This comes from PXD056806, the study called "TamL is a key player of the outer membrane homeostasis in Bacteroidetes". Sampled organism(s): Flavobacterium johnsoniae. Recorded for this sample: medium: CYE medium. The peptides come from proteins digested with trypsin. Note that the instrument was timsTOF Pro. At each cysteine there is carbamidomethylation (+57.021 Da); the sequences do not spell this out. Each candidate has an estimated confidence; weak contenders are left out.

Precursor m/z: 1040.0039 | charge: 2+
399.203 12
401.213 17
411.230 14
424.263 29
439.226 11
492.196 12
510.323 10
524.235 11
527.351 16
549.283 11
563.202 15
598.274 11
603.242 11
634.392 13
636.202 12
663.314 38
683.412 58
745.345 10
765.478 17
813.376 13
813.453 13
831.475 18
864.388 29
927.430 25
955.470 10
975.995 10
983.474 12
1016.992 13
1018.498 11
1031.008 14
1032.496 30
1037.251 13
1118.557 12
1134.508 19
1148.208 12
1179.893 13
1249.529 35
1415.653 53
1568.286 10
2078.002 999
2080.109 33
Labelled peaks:
401.213: y3
424.263: b5-H2O
663.314: y5
683.412: b7
813.453: b8-NH3
983.474: y18++
1031.008: precursor-H2O++
1134.508: y10
1249.529: y11
Candidate: ILGGTIQFDGDVAEDFEPR
Confidence: high, 90%
Alternatives: -
Molecular formula: C92H139N23O32 | Theoretical neutral mass: 2077.9956 Da | Mass error: -1.2 ppm | Share of listed intensity explained: 14% | Cleavages seen: 6 of 18 | Source protein: CarboxypepD_reg-like domain-containing protein (SAMN05444388_11198, A0A1M5TEN5) | Protein positions: 345-363 | Species: Flavobacterium johnsoniae | Observed mass: 2077.993 Da | Order not shown by the fragments: L2-Q7, G10-E14, D15-F16, E17-R19